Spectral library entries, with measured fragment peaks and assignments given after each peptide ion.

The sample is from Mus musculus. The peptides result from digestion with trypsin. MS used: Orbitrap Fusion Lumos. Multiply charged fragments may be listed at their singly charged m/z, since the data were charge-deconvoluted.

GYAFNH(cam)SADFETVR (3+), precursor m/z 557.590
120.081|2 "imm F"
136.076|10 "imm Y"
157.133|2
167.093|1
175.119|2 "y1+"
185.128|1
193.097|28 "a2+"
221.092|9 "b2+"
292.128|2 "b3+"
375.234|3 "y3+"
431.237|2
499.239|1
504.277|4 "y4+"
514.203|1
522.314|1
527.235|1 "AFNH(cam) internal"
548.789|2
579.335|2
614.266|1
623.824|1
651.345|5 "y5+"
681.313|1 "y11-H2O++"
716.833|4 "y12-H2O++"
766.372|4 "y6+"
800.330|3
811.445|2
837.407|3 "y7+"
861.467|2
895.357|2
899.341|1
924.439|7 "y8+"
939.386|1
981.432|3
1013.434|1
1020.414|1 "b9+"
1025.421|15
1051.437|2
1069.447|25
1118.521|10 "y9+"
1198.514|1
1215.540|2 "y10-NH3+"
1232.563|11 "y10+"
1314.643|2
1344.594|2
1362.607|4 "y11-NH3+"
1379.631|28 "y11+"
1415.626|1
1433.648|8 "y12-NH3+"
1450.668|100 "y12+"
1487.785|11
1501.752|2
1597.798|4
1652.744|2
1668.842|2
1671.905|5
1787.787|3
Confidence: 0.90